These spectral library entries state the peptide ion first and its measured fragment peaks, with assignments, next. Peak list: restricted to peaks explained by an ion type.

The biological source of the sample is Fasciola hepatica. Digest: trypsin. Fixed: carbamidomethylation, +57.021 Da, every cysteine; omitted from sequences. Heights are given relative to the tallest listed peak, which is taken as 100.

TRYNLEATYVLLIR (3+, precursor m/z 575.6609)
136.075;14 immonium Y,175.120;8 y1,213.161;7 internal-VL,
263.140;7 internal-YV,288.198;10 y2,401.289;48 y3,
424.722;6 b7^2+,466.232;7 b8-H2O^2+,466.733;11 b8-NH3^2+,
475.234;9 b8^2+,514.372;100 y4,535.266;32 b4,
556.770;14 b9^2+,613.441;65 y5,620.349;13 a5,
648.338;36 b5,776.497;36 y6,777.378;42 b6,
820.437;7 a7,830.411;6 b7-H2O,848.437;18 b7,
931.455;38 b8-H2O,931.569;6 y8-NH3,948.584;17 y8,
949.477;38 b8,1084.546;7 a9,1094.528;6 b9-H2O,
1112.558;35 b9,1211.605;16 b10,1324.688;15 b11
Confidence: 99%

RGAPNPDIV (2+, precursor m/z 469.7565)
118.086;4 y1,231.172;6 y2,285.164;2 b3,
425.242;2 y4-H2O,443.252;4 y4,460.750;2 precursor-H2O^2+,
479.231;2 b5-NH3,496.262;40 b5,593.312;1 b6,
654.355;1 y6,708.343;100 b7,821.433;11 b8
Confidence: 99%

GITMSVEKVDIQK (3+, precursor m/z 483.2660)
143.118;32 a2,171.112;14 b2,477.267;19 precursor-H2O^3+,
477.590;11 precursor-NH3^3+,523.296;15 y9^2+,571.297;7 b6-H2O,
602.343;12 y5,630.832;8 y11-NH3^2+,730.453;8 y6,
846.443;7 b8,859.478;12 y7,1045.590;11 y9,
1176.617;14 y10,1277.684;100 y11
Confidence: 99%

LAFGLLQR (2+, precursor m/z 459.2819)
175.123;5 y1,185.127;14 b2,276.138;4 internal-AFG,
303.178;11 y2,389.215;5 b4,394.229;6 y7-NH3^2+,
416.264;9 y3,529.349;20 y4,586.361;54 y5,
733.443;100 y6,743.452;4 b7,804.485;14 y7
Confidence: 99%